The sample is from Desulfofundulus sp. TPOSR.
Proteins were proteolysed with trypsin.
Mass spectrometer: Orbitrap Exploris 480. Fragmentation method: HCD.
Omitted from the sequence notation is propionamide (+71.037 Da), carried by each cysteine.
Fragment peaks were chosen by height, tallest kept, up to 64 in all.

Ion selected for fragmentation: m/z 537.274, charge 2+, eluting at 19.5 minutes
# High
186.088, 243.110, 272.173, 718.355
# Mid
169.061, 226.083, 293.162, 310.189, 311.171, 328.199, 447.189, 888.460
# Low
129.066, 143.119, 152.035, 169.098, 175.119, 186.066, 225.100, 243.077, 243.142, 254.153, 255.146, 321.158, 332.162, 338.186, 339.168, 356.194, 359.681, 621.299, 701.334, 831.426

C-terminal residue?
The residue is arginine (R).

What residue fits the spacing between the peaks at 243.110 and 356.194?
The distance between the peaks is 113.084, which fits the residue mass of leucine or isoleucine (L/I), 113.084.

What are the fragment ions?
175.119 -> y1 | 272.173 -> y2 | 621.299 -> y5 | 718.355 -> y6 | 359.681 -> y6^2 | 888.460 -> y8 | 186.088 -> b2 | 243.110 -> b3 | 356.194 -> b4 | 255.146 -> y2-NH3 | 701.334 -> y6-NH3 | 169.061 -> b2-NH3 | 225.100 -> b3-H2O | 226.083 -> b3-NH3 | 338.186 -> b4-H2O | 339.168 -> b4-NH3 | 328.199 -> a4 | 169.098 -> int(PA) | 332.162 -> int(PAY) | 447.189 -> int(PAYD)

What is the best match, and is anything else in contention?
GQGIPAYDPR - confident, 99%

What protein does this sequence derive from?
Aldehyde ferredoxin oxidoreductase (GFC01_00320, A0A6N7IN37, Desulfofundulus thermobenzoicus), residues 413 to 422; number of other genes with the same peptide: 1.

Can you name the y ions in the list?
y1, y2, y5, y6 and y8.

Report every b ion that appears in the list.
b2, b3 and b4.

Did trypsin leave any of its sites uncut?
It has none.